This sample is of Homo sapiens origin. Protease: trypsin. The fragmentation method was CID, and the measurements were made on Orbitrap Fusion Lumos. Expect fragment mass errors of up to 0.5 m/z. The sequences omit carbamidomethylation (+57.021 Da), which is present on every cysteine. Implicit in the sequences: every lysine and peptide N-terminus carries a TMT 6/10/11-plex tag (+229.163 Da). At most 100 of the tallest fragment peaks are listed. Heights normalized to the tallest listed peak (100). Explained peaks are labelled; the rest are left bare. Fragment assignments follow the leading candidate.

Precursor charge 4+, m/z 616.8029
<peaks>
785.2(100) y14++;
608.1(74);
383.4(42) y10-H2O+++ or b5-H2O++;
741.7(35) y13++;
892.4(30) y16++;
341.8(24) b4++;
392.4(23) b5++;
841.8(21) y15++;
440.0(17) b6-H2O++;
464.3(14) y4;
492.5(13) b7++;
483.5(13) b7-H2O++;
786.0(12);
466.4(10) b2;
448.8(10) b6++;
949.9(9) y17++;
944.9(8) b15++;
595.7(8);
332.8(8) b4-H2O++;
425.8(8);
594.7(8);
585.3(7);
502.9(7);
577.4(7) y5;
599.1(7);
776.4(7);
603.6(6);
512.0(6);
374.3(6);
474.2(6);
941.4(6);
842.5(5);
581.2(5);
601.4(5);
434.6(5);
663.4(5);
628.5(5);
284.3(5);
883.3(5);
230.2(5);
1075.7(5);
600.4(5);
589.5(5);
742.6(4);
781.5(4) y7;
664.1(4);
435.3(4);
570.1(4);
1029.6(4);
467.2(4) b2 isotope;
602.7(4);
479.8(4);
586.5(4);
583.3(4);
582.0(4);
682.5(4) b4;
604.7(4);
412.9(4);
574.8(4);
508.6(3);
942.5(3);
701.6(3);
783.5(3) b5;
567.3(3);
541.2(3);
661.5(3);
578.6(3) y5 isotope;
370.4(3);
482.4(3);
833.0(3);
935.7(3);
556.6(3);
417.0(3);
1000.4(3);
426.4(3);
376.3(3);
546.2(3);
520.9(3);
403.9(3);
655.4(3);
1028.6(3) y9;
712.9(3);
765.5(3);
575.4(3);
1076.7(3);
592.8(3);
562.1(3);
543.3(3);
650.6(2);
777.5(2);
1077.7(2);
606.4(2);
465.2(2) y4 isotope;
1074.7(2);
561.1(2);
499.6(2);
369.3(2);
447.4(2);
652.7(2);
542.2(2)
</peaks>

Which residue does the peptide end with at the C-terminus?
Residue: arginine (R).

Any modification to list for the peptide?
No, nothing to report.

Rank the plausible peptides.
VHTDTLSGVCHSCGFISTTR
Match probability: 0.99

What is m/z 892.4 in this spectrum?
That peak, m/z 892.4, is y16++: the last 16 residues (TLSGVCHSCGFISTTR), charge 2+.

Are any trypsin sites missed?
Zero.

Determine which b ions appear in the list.
b2, b4, b5, b6, b7 and b15.

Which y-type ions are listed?
y4, y5, y7, y9, y13, y14, y15, y16 and y17.